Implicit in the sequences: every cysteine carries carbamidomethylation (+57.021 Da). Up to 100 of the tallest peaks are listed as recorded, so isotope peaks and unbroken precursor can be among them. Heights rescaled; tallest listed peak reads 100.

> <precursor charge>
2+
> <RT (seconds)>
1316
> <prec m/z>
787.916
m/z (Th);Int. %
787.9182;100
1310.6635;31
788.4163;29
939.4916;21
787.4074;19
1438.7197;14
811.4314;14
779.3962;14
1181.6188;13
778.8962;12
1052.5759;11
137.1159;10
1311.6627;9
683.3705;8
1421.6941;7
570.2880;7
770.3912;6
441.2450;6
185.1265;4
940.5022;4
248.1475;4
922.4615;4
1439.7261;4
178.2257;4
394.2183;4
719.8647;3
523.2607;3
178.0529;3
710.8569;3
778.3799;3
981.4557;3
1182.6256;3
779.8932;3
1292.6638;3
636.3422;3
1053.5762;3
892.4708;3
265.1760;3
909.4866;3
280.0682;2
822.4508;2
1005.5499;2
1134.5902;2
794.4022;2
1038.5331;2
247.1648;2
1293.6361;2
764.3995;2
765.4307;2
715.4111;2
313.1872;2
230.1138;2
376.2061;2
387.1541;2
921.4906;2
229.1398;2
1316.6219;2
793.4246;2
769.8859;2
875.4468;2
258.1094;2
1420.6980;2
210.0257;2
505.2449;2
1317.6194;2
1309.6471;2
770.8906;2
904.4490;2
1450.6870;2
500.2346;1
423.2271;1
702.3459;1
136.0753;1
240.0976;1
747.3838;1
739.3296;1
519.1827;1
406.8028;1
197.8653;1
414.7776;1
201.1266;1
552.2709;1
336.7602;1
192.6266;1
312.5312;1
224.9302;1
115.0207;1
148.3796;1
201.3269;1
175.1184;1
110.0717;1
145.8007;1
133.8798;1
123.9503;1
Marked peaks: 185.1265: y1+ +R(+10), 313.1872: y2+ +Q, 441.2450: y3+ +Q, 570.2880: y4+ +E, 683.3705: y5+ +L, 811.4314: y6+ +Q, 939.4916: y7+ +Q, 1052.5759: y8+ +L, 1181.6188: y9+ +E, 1310.6635: y10+ +E, 1438.7197: y11+ +Q, 719.8647: y11++, 265.1760: b2+ +K(+8)Q, 394.2183: b3+ +E, 523.2607: b4+ +E, 636.3422: b5+ +L, 764.3995: b6+ +Q, 892.4708: b7+ +Q, 1005.5499: b8+ +L, 1134.5902: b9+ +E, 793.4246: y6-H2O+, 794.4022: y6-NH3+, 922.4615: y7-NH3+, 1293.6361: y10-NH3+, 1420.6980: y11-H2O+, 1421.6941: y11-NH3+, 710.8569: y11-H2O++, 247.1648: b2-H2O+, 248.1475: b2-NH3+, 376.2061: b3-H2O+, 747.3838: b6-NH3+, 787.9182: p++, 230.1138: internal QE-CO, 240.0976: internal QE-H2O, 258.1094: internal QE, 387.1541: internal QEE, 500.2346: internal QEEL, 788.4163: p++ isotope, 940.5022: y7+ isotope, 1053.5762: y8+ isotope, 1182.6256: y9+ isotope, 1311.6627: y10+ isotope, 1439.7261: y11+ isotope
Candidate sequences:
- K(+8)QEELQQLEQQR(+10) [0.99]
Modified residues: a heavy SILAC label on K1 and a heavy SILAC label on R12
Formula: C52[13C]12H109N15[15N]6O24
Backbone bonds with an ion: 11 of 11
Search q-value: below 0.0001
Precursor neutral mass: 1573.817 Da
Order taken from the database: none

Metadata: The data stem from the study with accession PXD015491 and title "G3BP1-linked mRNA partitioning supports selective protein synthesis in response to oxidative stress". The sample comes from Homo sapiens. The study asks how the stress granule nucleator G3BP1 partitions mRNAs and proteins under arsenite-induced oxidative stress in prostate cancer PC-3 cells. For proteomics, APEX proximity labelling compared heavy SILAC cells expressing APEX-G3BP1 with light SILAC cells expressing empty APEX vector, with or without arsenite. Biotinylated proteins were pulled down with streptavidin and the light and heavy samples were mixed per run. Sample details: strain: PC-3; material: cells; extract: streptavidin pull-down of APEX-biotinylated proteins; silac mix: light empty-vector APEX control and heavy APEX-G3BP1. The digesting enzyme was trypsin. Instrument = Orbitrap Fusion Lumos; fragmentation = HCD.